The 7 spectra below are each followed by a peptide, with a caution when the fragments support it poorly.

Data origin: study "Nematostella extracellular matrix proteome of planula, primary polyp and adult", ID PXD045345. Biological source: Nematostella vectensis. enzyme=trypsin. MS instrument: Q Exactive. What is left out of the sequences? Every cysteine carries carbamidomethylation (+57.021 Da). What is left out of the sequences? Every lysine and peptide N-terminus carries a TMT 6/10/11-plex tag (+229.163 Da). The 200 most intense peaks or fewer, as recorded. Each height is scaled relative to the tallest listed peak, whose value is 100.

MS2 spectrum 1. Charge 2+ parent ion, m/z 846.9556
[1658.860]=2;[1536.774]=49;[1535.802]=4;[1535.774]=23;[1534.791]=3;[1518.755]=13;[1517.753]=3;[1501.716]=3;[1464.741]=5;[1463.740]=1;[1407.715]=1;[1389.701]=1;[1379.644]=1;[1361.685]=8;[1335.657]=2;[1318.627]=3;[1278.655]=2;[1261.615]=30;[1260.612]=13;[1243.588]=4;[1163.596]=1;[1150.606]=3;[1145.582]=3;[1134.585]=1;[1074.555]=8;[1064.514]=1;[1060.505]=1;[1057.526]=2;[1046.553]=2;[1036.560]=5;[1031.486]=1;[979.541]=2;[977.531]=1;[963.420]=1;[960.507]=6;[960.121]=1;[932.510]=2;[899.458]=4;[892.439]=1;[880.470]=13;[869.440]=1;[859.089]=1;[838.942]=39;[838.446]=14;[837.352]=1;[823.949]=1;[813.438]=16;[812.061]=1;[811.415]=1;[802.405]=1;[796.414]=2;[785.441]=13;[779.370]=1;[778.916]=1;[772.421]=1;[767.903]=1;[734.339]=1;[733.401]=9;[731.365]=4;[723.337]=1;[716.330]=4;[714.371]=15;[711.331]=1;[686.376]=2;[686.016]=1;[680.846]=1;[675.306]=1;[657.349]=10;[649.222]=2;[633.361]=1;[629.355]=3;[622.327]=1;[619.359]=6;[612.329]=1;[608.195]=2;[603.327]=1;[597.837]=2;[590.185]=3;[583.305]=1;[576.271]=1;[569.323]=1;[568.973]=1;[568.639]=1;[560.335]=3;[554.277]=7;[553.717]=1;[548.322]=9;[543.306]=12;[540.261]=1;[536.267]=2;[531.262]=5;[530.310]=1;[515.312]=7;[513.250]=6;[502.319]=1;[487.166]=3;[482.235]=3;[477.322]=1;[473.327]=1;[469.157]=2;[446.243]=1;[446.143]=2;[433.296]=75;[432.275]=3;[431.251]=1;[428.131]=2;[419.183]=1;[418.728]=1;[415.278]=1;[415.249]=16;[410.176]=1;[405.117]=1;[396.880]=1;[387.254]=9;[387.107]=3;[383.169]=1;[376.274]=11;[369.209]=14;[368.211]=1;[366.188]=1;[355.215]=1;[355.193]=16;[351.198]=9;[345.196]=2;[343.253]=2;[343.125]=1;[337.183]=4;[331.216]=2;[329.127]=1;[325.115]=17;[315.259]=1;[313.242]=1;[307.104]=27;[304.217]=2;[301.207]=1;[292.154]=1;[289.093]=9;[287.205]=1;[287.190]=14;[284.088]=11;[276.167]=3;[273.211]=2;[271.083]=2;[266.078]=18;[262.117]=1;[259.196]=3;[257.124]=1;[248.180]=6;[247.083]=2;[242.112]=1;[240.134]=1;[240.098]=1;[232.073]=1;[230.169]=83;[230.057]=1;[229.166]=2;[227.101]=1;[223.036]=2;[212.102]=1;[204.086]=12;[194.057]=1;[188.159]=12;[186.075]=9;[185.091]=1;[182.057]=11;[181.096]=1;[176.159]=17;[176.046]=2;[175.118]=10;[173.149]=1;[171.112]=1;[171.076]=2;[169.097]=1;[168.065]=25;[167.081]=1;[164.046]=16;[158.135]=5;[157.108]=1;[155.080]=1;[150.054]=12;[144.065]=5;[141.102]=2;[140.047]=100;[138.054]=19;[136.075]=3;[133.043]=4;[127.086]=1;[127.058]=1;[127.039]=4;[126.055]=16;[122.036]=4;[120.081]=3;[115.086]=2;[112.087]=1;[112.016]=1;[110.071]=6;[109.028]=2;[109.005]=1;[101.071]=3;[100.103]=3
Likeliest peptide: GQQNGVFNAN[Deamidated]GK [99%]
Modifications: deamidation on N10; Bonds covered: 11 of 11
Ion assignments: imm(Q) at 101.071; imm(F) at 120.081; intact tag at 230.169; a1+ at 259.196; b1+ at 287.190; y1+ at 376.274; a2+ at 387.254; b2+ at 415.249; y2+ at 433.296; a3+ at 515.312; y3-H2O+ at 530.310; b3+ at 543.306; y3+ at 548.322; y4+ at 619.359; a4+ at 629.355; b4+ at 657.349; a5+ at 686.376; b5+ at 714.371; y5+ at 733.401; a6+ at 785.441; b6-NH3+ at 796.414; b6+ at 813.438; precursor-NH3++ at 838.446; y6+ at 880.470; a7+ at 932.510; b7+ at 960.507; y7+ at 979.541; y8+ at 1036.560; a8+ at 1046.553; b8-NH3+ at 1057.526; b8+ at 1074.555; b9+ at 1145.582; y9+ at 1150.606; b10-NH3+ at 1243.588; b10+ at 1260.612; y10+ at 1278.655; y11-NH3+ at 1389.701

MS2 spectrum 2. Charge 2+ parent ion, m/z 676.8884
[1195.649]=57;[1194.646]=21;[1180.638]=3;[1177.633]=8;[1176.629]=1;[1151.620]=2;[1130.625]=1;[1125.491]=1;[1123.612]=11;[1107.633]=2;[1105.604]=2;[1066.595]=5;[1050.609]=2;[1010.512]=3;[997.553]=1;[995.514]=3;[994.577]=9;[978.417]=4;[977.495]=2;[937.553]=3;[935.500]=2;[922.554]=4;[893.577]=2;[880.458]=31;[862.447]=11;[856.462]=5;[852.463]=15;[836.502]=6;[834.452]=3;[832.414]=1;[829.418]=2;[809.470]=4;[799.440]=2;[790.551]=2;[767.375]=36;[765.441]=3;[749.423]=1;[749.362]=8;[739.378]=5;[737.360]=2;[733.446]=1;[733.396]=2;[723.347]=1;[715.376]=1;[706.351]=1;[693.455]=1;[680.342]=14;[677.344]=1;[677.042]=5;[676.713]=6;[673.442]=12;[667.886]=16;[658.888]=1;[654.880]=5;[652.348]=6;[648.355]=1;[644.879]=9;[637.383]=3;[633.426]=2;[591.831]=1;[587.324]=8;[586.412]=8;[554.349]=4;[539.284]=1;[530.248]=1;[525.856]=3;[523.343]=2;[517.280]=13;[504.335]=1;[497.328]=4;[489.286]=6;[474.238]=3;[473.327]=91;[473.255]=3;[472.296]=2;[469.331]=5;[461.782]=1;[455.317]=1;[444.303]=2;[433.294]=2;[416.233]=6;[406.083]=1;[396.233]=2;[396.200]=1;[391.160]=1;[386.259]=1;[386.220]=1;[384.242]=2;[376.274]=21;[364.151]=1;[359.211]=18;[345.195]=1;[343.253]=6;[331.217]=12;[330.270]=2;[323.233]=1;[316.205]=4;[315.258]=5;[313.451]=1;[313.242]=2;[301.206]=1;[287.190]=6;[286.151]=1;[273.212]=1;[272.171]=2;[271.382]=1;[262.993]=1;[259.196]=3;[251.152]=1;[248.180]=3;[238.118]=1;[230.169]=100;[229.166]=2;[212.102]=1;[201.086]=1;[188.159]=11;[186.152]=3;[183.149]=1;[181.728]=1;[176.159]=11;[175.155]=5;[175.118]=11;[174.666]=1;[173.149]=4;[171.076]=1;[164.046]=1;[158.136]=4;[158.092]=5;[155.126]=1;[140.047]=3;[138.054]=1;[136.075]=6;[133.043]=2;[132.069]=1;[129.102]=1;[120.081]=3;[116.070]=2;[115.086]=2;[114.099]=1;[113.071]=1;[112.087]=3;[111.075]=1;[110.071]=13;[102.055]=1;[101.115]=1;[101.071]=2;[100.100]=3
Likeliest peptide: LEDQNFK with an M+1 precursor [80%]; or anything else [20%]
Ion assignments: imm(Q) at 101.071; imm(E) at 102.055; imm(F) at 120.081; intact tag at 230.169; a1+ at 315.258; b1+ at 343.253; y1+ at 376.274; a2+ at 444.303; b2+ at 472.296; y2+ at 523.343; b3+ at 587.324; y3+ at 637.383; b4+ at 715.376; y4+ at 765.441; b5+ at 829.418; y5-H2O+ at 862.447; y5+ at 880.458

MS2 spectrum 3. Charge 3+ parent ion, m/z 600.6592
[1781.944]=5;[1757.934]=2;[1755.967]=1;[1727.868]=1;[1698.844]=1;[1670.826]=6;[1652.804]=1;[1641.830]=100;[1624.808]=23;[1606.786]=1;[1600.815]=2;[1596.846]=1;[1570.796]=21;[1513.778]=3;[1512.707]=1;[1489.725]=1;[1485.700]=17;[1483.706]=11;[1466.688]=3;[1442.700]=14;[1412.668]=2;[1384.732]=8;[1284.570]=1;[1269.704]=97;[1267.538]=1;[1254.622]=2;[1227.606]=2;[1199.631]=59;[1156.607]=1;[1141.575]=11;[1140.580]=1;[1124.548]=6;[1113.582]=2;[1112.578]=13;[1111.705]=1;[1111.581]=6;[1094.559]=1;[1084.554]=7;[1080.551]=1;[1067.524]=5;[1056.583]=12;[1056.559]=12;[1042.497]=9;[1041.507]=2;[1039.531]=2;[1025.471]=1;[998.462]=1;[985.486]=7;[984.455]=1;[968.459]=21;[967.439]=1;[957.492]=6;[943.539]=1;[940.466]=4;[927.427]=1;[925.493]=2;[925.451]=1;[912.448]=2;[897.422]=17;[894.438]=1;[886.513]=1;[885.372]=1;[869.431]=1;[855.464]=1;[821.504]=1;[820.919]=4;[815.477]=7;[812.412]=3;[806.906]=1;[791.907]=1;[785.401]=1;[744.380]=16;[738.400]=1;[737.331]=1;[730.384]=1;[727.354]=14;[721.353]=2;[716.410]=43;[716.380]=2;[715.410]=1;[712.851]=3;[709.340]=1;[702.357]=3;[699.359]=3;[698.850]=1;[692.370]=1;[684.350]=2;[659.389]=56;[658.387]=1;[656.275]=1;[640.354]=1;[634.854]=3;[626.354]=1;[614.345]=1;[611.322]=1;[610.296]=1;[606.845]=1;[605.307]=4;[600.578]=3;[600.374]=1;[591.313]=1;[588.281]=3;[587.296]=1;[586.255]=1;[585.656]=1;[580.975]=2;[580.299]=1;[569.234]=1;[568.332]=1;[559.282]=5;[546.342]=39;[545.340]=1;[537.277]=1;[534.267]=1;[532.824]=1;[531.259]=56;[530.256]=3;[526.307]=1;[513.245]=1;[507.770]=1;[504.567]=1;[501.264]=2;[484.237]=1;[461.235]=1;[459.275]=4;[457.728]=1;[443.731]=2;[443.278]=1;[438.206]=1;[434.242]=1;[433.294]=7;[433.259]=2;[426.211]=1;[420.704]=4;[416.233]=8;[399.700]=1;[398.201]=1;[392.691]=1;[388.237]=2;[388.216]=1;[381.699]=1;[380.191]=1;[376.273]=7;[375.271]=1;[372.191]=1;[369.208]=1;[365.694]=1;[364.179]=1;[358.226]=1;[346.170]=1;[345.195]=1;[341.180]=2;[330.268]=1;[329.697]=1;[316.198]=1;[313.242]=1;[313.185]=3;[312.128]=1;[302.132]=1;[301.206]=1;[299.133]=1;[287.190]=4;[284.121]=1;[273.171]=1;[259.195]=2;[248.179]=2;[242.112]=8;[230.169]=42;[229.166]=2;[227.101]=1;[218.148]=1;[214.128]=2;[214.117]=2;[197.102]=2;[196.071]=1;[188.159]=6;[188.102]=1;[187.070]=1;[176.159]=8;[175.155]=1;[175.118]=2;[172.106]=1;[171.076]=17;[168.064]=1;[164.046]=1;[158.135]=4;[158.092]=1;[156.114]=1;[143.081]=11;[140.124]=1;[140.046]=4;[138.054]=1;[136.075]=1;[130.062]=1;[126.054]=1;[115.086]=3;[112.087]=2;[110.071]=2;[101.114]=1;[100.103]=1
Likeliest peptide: GEDGRP[Oxidation]GAVGP[Oxidation]P[Oxidation]GK [75%]; or anything else [25%]
Ion assignments: imm(R-NH3) at 112.087; int. P[Oxidation]G-CO at 143.081; int. P[Oxidation]G at 171.076; int. GR at 214.128; int. P[Oxidation]P[Oxidation] at 227.101; intact tag at 230.169; int. P[Oxidation]GA at 242.112; a1+ at 259.195; int. GP[Oxidation]P[Oxidation] at 284.121; b1+ at 287.190; int. P[Oxidation]GAV at 341.180; b5-NH3++ at 364.179; y1+ at 376.273; a2+ at 388.237; int. P[Oxidation]GAVG at 398.201; b2+ at 416.233; b6-NH3++ at 420.704; y2+ at 433.294; b7++ at 457.728; b8-H2O++ at 484.237; b3-H2O+ at 513.245; b3+ at 531.259; b9-NH3++ at 534.267; y3+ at 546.342; b4+ at 588.281; y10++ at 606.845; y4+ at 659.389; b13++ at 712.851; y5+ at 716.410; b5-NH3+ at 727.354; b5+ at 744.380; y6+ at 815.477; y7+ at 886.513; b7-NH3+ at 897.422; y8+ at 943.539; a8+ at 957.492; b8-NH3+ at 968.459; b8+ at 985.486; a9+ at 1056.559; y9+ at 1056.583; b9-NH3+ at 1067.524; b9+ at 1084.554; a10+ at 1113.582; b10-NH3+ at 1124.548; b10+ at 1141.575; b11+ at 1254.622; y11+ at 1269.704; y12+ at 1384.732; y13+ at 1513.778

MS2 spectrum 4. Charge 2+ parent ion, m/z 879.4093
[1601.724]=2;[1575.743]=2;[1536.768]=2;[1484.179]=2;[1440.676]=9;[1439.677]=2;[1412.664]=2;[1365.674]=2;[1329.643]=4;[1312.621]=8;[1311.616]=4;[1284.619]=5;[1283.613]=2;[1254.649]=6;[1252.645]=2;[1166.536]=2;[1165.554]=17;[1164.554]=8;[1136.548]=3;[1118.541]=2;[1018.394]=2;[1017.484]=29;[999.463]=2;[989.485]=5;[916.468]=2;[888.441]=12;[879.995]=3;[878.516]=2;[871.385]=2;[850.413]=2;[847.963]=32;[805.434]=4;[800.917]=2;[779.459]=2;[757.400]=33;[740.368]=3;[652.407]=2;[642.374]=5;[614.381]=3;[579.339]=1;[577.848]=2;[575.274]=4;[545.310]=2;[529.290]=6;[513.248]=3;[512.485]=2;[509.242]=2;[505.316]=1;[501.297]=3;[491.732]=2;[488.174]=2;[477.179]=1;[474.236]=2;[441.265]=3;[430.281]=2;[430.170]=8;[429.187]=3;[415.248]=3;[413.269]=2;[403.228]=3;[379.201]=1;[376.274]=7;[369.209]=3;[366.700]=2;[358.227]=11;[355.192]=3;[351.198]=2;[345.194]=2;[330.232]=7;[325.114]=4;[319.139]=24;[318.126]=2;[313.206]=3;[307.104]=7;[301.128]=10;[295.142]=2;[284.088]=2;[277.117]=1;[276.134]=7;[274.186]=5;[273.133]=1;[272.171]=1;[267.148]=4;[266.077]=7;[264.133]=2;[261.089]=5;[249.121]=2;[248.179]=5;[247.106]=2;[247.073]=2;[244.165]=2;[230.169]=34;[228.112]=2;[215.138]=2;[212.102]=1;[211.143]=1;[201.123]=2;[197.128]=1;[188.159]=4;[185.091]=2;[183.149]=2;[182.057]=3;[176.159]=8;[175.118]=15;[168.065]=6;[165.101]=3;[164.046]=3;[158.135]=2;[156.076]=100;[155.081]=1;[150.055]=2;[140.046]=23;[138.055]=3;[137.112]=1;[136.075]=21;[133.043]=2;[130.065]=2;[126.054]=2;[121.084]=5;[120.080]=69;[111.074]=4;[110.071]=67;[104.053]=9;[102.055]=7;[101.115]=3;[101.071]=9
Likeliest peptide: QGNLDMEFFQYH [99%]
Modifications: only the fixed ones; Bonds covered: 11 of 11
Ion assignments: imm(Q) at 101.071; imm(E) at 102.055; imm(M) at 104.053; imm(H) at 110.071; imm(H) iso1 at 111.074; imm(F) at 120.080; imm(F) iso1 at 121.084; imm(Y) at 136.075; y1+ at 156.076; intact tag at 230.169; int. DM at 247.073; int. EF-CO at 249.121; int. ME at 261.089; int. FF-CO at 267.148; int. FQ at 276.134; int. EF at 277.117; int. FF at 295.142; y2-H2O+ at 301.128; y2+ at 319.139; a1+ at 330.232; b1+ at 358.227; b2+ at 415.248; y3-H2O+ at 429.187; y3-NH3+ at 430.170; a3+ at 501.297; b3+ at 529.290; a4+ at 614.381; b4+ at 642.374; b5-NH3+ at 740.368; b5+ at 757.400; b6+ at 888.441; a7+ at 989.485; b7-H2O+ at 999.463; b7+ at 1017.484; a8+ at 1136.548; b8+ at 1164.554; b9+ at 1311.616; b10+ at 1439.677

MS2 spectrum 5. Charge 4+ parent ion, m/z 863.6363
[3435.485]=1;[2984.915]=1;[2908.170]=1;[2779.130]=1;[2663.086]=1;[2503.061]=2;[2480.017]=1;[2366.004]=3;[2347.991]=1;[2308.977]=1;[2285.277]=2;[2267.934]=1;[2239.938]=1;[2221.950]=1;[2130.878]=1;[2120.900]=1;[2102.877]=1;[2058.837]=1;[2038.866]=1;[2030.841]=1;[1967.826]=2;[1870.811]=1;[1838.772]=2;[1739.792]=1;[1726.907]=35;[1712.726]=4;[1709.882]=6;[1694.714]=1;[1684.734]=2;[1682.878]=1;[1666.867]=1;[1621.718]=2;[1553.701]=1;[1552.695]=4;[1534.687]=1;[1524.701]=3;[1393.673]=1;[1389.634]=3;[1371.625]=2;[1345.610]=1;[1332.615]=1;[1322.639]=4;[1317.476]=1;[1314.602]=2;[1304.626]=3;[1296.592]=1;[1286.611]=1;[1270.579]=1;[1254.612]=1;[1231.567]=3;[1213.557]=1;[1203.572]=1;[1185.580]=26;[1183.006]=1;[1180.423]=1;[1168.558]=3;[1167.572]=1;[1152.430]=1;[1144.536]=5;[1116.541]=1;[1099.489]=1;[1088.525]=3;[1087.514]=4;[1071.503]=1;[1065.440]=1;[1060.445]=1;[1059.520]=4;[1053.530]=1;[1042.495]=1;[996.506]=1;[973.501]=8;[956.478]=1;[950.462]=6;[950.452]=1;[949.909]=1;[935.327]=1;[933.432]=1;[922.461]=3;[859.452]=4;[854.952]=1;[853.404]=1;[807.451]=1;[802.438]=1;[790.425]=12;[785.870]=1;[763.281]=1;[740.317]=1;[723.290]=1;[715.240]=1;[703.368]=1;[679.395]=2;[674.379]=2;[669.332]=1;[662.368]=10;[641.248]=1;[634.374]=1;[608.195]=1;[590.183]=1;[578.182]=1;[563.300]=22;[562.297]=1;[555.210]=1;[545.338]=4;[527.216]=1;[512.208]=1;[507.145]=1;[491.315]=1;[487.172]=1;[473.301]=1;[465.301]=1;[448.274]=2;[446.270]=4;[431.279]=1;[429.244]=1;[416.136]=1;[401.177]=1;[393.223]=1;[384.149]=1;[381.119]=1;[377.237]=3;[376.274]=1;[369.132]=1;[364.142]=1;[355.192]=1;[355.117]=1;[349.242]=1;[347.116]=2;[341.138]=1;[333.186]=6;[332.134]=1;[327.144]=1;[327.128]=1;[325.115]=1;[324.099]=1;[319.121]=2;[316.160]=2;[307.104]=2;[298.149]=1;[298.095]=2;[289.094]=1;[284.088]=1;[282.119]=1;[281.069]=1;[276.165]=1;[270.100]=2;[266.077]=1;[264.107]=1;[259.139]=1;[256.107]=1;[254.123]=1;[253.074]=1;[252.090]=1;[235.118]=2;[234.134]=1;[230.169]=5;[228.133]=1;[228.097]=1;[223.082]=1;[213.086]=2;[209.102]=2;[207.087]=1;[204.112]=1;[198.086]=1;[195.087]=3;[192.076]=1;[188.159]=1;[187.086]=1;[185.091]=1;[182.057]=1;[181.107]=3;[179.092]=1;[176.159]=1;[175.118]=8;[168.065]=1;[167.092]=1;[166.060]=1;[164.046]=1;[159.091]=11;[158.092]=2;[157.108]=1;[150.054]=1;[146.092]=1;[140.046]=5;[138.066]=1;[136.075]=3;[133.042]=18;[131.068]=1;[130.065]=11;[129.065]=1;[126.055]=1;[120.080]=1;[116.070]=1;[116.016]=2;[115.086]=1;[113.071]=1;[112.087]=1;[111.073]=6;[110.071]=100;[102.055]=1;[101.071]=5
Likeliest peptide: FADVQCHGSTGYCWCAHPDNGQEVLGTR [75%]; or anything else [25%]
Ion assignments: imm(Q) at 101.071; imm(E) at 102.055; imm(H) at 110.071; imm(H) iso1 at 111.073; imm(R-NH3) at 112.087; imm(F) at 120.080; imm(C(cam)) at 133.042; imm(Y) at 136.075; y1-H2O+ at 157.108; y1-NH3+ at 158.092; imm(W) at 159.091; int. HG-CO at 167.092; y1+ at 175.118; int. AH-CO at 181.107; int. PD-CO at 185.091; int. HG at 195.087; int. AH at 209.102; int. PD at 213.086; int. VQ at 228.133; intact tag at 230.169; int. HP at 235.118; y2-NH3+ at 259.139; int. HGS-H2O at 264.107; int. CH-CO at 270.100; y2+ at 276.165; int. HGS at 282.119; int. QC at 289.094; int. CH at 298.095; y3-NH3+ at 316.160; int. CW-CO at 319.121; int. YC at 324.099; int. PDN at 327.128; y3+ at 333.186; int. CW at 347.116; a1+ at 349.242; int. CHG at 355.117; int. CAH at 369.132; b1+ at 377.237; int. GYC at 381.119; int. PDNG at 384.149; y4-NH3+ at 429.244; y4+ at 446.270; b2+ at 448.274; int. CWC at 507.145; int. PDNGQ at 512.208; y5+ at 545.338; int. WCAH at 555.210; b3+ at 563.300; int. CWCA at 578.182; a4+ at 634.374; int. PDNGQE at 641.248; b4+ at 662.368; y6+ at 674.379; b5+ at 790.425; y7+ at 802.438; y8+ at 859.452; a6+ at 922.461; b6-NH3+ at 933.432; b14++ at 949.909; b6+ at 950.462; y9-NH3+ at 956.478; y9+ at 973.501; a7+ at 1059.520; y18++ at 1060.445; b16++ at 1065.440; y10-NH3+ at 1071.503; b7+ at 1087.514; b7+ iso1 at 1088.525; a8+ at 1116.541; b8+ at 1144.536; y11-H2O+ at 1167.572; y11-NH3+ at 1168.558; y21++ at 1183.006; y11+ at 1185.580; a9+ at 1203.572; b9-H2O+ at 1213.557; b9+ at 1231.567; y12-H2O+ at 1304.626; b10-H2O+ at 1314.602; y12+ at 1322.639; b10+ at 1332.615; b11-H2O+ at 1371.625; b11+ at 1389.634; y13+ at 1393.673; a12+ at 1524.701; b12-H2O+ at 1534.687; b12+ at 1552.695; b12+ iso1 at 1553.701; a13+ at 1684.734; b13-H2O+ at 1694.714; b13+ at 1712.726; y15+ at 1739.792; a15+ at 2030.841; b15+ at 2058.837; y18-NH3+ at 2102.877

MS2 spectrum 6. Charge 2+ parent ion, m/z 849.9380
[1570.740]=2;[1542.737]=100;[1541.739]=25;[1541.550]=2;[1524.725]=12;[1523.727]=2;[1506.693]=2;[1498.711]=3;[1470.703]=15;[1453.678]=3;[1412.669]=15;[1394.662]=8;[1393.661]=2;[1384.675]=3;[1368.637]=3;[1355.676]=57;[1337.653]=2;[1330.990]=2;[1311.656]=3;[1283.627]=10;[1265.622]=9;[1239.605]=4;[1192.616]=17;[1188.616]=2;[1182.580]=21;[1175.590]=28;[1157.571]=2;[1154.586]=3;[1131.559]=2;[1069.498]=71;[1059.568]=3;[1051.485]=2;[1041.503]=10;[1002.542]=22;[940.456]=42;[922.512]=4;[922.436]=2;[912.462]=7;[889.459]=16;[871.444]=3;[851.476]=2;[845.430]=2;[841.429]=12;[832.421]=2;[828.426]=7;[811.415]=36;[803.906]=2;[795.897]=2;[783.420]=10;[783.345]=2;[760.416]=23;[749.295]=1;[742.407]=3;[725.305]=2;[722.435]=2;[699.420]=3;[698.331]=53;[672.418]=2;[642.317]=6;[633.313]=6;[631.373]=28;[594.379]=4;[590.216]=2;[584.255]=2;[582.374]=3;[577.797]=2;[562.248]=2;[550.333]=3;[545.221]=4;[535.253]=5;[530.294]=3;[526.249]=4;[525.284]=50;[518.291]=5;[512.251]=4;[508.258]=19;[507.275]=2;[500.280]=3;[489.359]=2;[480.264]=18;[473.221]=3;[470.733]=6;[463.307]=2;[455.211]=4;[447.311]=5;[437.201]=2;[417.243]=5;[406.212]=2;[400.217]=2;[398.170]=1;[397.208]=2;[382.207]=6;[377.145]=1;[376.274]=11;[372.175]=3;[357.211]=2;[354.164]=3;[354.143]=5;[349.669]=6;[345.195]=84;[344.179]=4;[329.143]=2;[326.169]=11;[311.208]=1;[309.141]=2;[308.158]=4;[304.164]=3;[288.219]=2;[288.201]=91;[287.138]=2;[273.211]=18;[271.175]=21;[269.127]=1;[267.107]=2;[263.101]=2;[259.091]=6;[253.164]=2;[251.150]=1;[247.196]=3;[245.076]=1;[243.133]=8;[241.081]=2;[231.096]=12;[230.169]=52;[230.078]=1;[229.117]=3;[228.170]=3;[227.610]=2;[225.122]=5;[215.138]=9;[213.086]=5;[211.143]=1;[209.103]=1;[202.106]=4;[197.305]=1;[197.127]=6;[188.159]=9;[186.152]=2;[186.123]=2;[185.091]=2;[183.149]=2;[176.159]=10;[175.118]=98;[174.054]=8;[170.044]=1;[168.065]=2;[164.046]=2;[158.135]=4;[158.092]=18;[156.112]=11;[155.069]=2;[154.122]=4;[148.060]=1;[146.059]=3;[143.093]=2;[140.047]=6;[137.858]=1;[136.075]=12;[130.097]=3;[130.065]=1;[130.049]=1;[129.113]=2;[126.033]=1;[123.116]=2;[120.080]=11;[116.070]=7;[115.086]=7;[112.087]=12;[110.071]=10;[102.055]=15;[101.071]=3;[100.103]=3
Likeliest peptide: DYWLEELTELR with an M+3 precursor [90%]
Modifications: only the fixed ones; Bonds covered: 10 of 10
Ion assignments: imm(E) at 102.055; imm(R-NH3) at 112.087; imm(R) at 129.113; imm(Y) at 136.075; y1-NH3+ at 158.092; y1+ at 175.118; intact tag at 230.169; y2-NH3+ at 271.175; y2+ at 288.201; int. ELT-H2O at 326.169; int. ELT at 344.179; b1+ at 345.195; int. LEE-H2O at 354.164; int. LEE at 372.175; y3-NH3+ at 400.217; y3+ at 417.243; int. EELT at 473.221; a2+ at 480.264; y4-H2O+ at 500.280; b2+ at 508.258; y4+ at 518.291; y5+ at 631.373; y6-H2O+ at 742.407; y6+ at 760.416; y7-H2O+ at 871.444; y7+ at 889.459; y8+ at 1002.542; y9+ at 1188.616

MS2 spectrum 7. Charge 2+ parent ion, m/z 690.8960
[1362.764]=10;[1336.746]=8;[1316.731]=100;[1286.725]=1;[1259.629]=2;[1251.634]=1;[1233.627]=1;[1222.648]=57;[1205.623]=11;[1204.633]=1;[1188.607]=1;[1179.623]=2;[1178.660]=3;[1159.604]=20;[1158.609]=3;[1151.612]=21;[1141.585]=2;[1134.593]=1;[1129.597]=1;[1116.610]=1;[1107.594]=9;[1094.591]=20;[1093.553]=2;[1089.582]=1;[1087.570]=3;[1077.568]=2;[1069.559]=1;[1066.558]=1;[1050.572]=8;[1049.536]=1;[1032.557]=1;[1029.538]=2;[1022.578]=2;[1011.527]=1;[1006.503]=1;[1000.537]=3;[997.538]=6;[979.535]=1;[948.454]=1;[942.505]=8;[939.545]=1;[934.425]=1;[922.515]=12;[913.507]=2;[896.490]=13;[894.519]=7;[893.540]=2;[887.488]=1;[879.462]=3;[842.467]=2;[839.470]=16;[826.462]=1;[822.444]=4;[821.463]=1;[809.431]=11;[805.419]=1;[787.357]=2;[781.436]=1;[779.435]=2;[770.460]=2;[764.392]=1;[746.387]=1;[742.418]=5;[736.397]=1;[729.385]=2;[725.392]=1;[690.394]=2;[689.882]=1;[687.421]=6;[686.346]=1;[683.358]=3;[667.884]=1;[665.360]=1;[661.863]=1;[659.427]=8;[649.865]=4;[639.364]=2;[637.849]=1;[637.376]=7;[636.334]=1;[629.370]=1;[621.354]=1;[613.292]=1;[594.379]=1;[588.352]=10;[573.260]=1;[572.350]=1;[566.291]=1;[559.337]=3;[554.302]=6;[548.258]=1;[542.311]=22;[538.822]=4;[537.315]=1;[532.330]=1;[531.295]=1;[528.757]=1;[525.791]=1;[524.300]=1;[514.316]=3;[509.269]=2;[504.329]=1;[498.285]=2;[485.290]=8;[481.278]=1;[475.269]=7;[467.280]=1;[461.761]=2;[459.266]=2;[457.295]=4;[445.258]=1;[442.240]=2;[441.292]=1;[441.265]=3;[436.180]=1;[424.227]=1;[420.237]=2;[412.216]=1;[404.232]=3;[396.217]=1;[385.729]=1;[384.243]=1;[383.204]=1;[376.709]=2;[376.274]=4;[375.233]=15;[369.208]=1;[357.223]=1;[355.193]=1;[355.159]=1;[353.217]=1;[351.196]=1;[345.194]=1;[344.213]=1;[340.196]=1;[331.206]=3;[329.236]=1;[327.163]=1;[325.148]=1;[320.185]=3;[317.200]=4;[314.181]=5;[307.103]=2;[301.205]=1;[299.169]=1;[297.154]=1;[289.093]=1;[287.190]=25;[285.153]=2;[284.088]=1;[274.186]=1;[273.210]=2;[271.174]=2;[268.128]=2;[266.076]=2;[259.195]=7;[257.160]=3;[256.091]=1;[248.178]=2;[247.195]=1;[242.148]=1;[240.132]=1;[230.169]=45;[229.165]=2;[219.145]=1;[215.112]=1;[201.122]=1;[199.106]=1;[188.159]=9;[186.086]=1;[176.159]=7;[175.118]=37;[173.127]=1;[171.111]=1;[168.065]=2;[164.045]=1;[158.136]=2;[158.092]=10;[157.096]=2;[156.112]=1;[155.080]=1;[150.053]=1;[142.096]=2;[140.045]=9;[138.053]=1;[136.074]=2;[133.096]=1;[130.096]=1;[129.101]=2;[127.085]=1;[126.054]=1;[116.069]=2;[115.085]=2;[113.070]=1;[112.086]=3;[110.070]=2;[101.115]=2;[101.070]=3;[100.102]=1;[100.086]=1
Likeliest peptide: GPTGPP[Oxidation]GLQGVR [75%]; or anything else [25%]
Ion assignments: imm(Q) at 101.070; imm(R-NH3) at 112.086; y1-NH3+ at 158.092; y1+ at 175.118; intact tag at 230.169; y2-NH3+ at 257.160; a1+ at 259.195; int. GPP[Oxidation] at 268.128; y2+ at 274.186; int. QGV at 285.153; b1+ at 287.190; int. GLQ at 299.169; y3-NH3+ at 314.181; int. GPP[Oxidation]G at 325.148; y3+ at 331.206; b2+ at 384.243; int. P[Oxidation]GLQ at 412.216; y8++ at 420.237; y4-NH3+ at 442.240; a3+ at 457.295; y4+ at 459.266; b3-H2O+ at 467.280; b3+ at 485.290; int. PP[Oxidation]GLQ at 509.269; a4+ at 514.316; b4-H2O+ at 524.300; b4+ at 542.311; int. PP[Oxidation]GLQG at 566.291; y5+ at 572.350; b5-H2O+ at 621.354; y6+ at 629.370; b5+ at 639.364; y7-NH3+ at 725.392; y7+ at 742.418; a7+ at 781.436; b7+ at 809.431; y8-NH3+ at 822.444; y8+ at 839.470; y9-NH3+ at 879.462; a8+ at 894.519; y9+ at 896.490; b8+ at 922.515; y10-H2O+ at 979.535; y10+ at 997.538; a9+ at 1022.578; b9-H2O+ at 1032.557; b9+ at 1050.572; y11-NH3+ at 1077.568; b10-H2O+ at 1089.582; y11+ at 1094.591; b10+ at 1107.594